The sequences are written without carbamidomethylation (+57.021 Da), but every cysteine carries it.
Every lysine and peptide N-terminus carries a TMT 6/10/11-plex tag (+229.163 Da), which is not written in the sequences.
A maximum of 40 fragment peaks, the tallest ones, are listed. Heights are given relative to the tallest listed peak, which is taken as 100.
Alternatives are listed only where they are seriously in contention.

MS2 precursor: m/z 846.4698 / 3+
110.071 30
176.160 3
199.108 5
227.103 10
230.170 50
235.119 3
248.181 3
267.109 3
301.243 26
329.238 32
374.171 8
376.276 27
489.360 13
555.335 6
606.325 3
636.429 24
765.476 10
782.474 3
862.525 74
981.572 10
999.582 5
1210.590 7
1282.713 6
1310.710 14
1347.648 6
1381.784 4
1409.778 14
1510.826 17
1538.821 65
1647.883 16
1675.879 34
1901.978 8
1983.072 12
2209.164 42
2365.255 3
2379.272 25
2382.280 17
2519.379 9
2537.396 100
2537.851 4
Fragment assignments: y1 (376.276), y2 (489.360), y3 (636.429), y4 (765.476), y5 (862.525), y6 (999.582), y15 (1983.072), y17 (2209.164), b1 (329.238), b3 (555.335), b5 (782.474), b9++ (606.325), b10 (1310.710), b11 (1409.778), b12 (1538.821), b13 (1675.879), b15 (1901.978), y6-H2O (981.572), a1 (301.243), a10 (1282.713), a11 (1381.784), a12 (1510.826), a13 (1647.883), parent (2537.396), internal-PE-CO (199.108), internal-PE (227.103), internal-HP (235.119), internal-EH (267.109), internal-PEF (374.171), imm(H) (110.071), whole tag (230.170)
Rank 1: VPEARPNSMVVEHPEFLK
How sure: very strong, 99%
Could also be: n/a
Elemental formula: C109[13C]8H187N27[15N]2O31S; Calculated mass: 2536.3878 Da; Precursor mass error: -0.1 ppm; Share of listed intensity explained: 90%; Bonds covered: 12 of 17; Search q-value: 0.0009; Protein match: Gelsolin (GSN, P06396); Order not shown by the fragments: P2-E3, A4-R5, P6-M9

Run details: Taxonomy: Homo sapiens. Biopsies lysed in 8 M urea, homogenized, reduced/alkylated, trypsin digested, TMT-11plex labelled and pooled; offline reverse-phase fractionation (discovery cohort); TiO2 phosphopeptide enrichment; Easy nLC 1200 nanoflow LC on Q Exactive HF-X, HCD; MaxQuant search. Proteins were proteolysed with trypsin. The peptides were measured on Q Exactive HF-X. The peak lists were processed by MaxQuant, which moves fragments of known charge to their 1+ m/z.